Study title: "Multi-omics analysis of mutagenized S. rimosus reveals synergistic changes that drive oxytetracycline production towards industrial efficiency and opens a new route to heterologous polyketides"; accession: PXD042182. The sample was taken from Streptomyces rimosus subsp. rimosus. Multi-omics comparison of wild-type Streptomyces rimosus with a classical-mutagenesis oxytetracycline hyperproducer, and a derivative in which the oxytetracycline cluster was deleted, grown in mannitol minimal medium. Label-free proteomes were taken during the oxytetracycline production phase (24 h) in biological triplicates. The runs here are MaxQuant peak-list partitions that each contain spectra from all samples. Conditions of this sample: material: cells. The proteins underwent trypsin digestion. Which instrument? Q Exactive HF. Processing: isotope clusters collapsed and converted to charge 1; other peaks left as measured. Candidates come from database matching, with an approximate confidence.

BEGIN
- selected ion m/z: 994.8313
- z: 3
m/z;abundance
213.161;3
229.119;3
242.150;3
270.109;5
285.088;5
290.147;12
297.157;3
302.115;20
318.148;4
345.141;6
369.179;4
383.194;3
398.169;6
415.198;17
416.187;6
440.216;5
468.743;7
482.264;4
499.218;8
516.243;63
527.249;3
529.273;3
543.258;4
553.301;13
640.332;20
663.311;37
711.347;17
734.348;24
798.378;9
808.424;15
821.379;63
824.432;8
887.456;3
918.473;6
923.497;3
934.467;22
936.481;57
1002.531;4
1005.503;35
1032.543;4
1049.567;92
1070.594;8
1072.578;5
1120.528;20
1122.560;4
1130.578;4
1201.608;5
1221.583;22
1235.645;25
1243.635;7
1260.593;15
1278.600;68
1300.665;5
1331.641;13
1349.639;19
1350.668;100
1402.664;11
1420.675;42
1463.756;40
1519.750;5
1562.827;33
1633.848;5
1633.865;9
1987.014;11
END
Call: LPGDVASPAQLWDLVAAGTDAISAFPEDR 0.98
PTMs: none
Chemical formula: C133H204N34O44
Error: -1.7 ppm
Share of listed intensity explained: 89%
Protein's organism: Streptomyces rimosus
Order not shown by the fragments: L1-D4, P8-A9, P26-E27, D28-R29
Assignments: 290.147 y2+, 516.243 y4+, 663.311 y5+, 734.348 y6+, 821.379 y7+, 934.467 y8+, 1005.503 y9+, 1120.528 y10+, 1221.583 y11+, 1278.600 y12+, 1349.639 y13+, 1420.675 y14+, 1519.750 y15+, 1300.665 y25++, 383.194 b4+, 482.264 b5+, 553.301 b6+, 640.332 b7+, 808.424 b9+, 936.481 b10+, 1049.567 b11+, 1235.645 b12+, 1350.668 b13+, 1463.756 b14+, 1562.827 b15+, 1633.865 b16+, 499.218 y4-NH3+, 1260.593 y12-H2O+, 1402.664 y14-H2O+, 918.473 b10-H2O+, 1032.543 b11-NH3+, 213.161 LV internal, 229.119 DL internal, 242.150 QL internal, 270.109 PGD internal, 297.157 PAQ internal, 302.115 WD internal, 345.141 AGTD internal, 369.179 PGDV internal, 415.198 LWD internal, 440.216 PGDVA internal, 527.249 PGDVAS internal, 543.258 QLWD internal, 711.347 PAQLWD internal